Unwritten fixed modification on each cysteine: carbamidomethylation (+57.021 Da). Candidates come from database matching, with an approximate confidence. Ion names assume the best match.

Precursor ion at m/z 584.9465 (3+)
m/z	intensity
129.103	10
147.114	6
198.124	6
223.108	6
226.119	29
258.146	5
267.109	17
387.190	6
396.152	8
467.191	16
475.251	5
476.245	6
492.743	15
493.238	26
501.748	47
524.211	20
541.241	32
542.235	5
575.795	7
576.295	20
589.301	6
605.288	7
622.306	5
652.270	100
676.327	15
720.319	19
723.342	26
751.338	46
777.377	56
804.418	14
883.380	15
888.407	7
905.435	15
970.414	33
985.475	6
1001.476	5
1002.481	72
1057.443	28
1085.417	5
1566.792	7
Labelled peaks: y1-H2O = 129.103; y1 = 147.114; internal PQ-CO = 198.124; internal PQ = 226.119; y2-H2O = 258.146; b2 = 267.109; y3-NH3 = 387.190; b3 = 396.152; b4 = 467.191; y4 = 475.251; y9-H2O++ = 492.743; y9-NH3++ = 493.238; y9++ = 501.748; b5 = 524.211; y5 = 589.301; b6 = 652.270; y6 = 676.327; a7 = 723.342; b7 = 751.338; y7 = 777.377; y8-NH3 = 888.407; y8 = 905.435; y9 = 1002.481
Top hit: HEEAGQVPQTSNAQEK
Confidence in the match: confident
Other possibilities: none
Modified residues: none; Chemical formula: C71H113N23O29; Matched intensity: 72%

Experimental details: Sample from Mus musculus. Experimental condition: strain: EL4; tumor type: T cell lymphoma; extract: membrane-enriched fraction. Digest: trypsin. These are HCD spectra acquired on Q Exactive.